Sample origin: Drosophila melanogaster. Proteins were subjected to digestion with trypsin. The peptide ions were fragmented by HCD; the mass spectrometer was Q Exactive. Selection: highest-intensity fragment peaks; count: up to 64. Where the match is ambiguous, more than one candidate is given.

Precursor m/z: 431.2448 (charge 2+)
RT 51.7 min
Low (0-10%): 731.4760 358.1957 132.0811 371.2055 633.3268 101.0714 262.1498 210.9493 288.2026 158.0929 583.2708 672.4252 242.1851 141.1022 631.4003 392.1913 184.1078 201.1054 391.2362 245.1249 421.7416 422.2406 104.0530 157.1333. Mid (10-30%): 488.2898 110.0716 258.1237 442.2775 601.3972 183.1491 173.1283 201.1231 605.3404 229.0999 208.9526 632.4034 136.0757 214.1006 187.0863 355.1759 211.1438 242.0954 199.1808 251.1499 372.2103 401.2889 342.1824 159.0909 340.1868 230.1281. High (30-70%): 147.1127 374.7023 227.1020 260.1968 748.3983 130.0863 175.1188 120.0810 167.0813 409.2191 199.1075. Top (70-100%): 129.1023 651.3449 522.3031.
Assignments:
- 175.1188: y1
- 262.1498: y2
- 409.2191: y3
- 522.3031: y4
- 651.3449: y5
- 748.3983: y6
- 374.7023: y6(2+)
- 211.1438: b2
- 340.1868: b3
- 158.0929: y1-NH3
- 245.1249: y2-NH3
- 392.1913: y3-NH3
- 183.1491: a2
- 422.2406: precursor-H2O(2+)
- 120.0810: immonium F
Call: LPEIFSR
Match probability: 99%
Mods: none | Formula: C40H64N10O11 | Precursor mass error: -0.6 ppm | Matched intensity: 32% | Bond coverage: 6 of 6 | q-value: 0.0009 | From protein: LD20667p (Zir, Q9VPI9) | Precursor neutral mass: 860.475 Da | Order not fixed by the main ion series: none